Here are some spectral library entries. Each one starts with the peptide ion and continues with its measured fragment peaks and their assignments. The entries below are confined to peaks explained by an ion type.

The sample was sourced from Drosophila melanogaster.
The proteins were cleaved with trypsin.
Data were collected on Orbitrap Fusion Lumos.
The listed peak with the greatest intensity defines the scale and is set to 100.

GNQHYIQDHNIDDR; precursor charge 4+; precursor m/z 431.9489
175.118 31 y(1)
290.145 80 y(2)
301.130 16 int HY
385.180 23 y(6)^2+
405.176 24 y(3)
442.698 14 y(7)^2+
497.721 18 y(8)-18^2+
518.257 27 y(4)
563.276 21 y(9)^2+
632.305 64 y(5)
644.789 12 y(10)^2+
769.359 18 y(6)
884.395 14 y(7)
995.419 100 y(8)-17
1536.706 34 y(12)-17
Match probability: 0.99

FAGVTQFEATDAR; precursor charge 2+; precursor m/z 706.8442
246.156 10 y(2)
276.135 22 b(3)
533.263 10 y(5)
809.384 41 y(7)
937.451 26 y(8)
1038.476 100 y(9)
Match probability: 0.99

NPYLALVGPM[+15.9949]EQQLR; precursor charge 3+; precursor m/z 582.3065
175.118 6 y(1)
245.095 3 int PM[+15.9949]
288.202 5 y(2)
357.155 3 b(3)-18
358.140 3 b(3)-17
374.208 3 int PYL
375.168 10 b(3)
416.261 12 y(3)
431.160 3 int GPM[+15.9949]E
445.246 4 int PYLA
450.229 3 y(7)-18^2+
471.225 5 b(4)-17
479.230 3 y(8)-17^2+
488.246 6 b(4)
542.260 14 b(5)-17
544.318 22 y(4)
558.324 6 int PYLAL
559.289 26 b(5)
644.374 6 a(6)
655.349 17 b(6)-17
672.371 21 b(6)
673.364 60 y(5)
756.399 9 y(6)-64
771.437 6 b(7)
820.397 25 y(6)
828.458 16 b(8)
853.450 35 y(7)-64
900.429 5 y(7)-17
910.469 32 y(8)-64
917.449 100 y(7)
974.468 77 y(8)
Match probability: 0.99

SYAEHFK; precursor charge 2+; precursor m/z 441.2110
110.072 21 immonium H
129.103 24 y(1)-18
130.087 16 y(1)-17
136.077 58 immonium Y
147.114 36 y(1)
223.110 100 a(2)
431.243 19 y(3)
631.329 85 y(5)
Match probability: 0.90

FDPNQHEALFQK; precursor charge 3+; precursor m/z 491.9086
129.101 6 y(1)-18
130.086 4 y(1)-17
147.112 4 y(1)
212.102 4 int PN
235.107 18 a(2)
263.102 12 b(2)
275.171 3 y(2)
340.159 4 int PNQ
422.237 7 y(3)
500.770 5 y(8)^2+
557.790 7 y(9)^2+
872.463 9 y(7)
1211.628 100 y(10)
Match probability: 0.99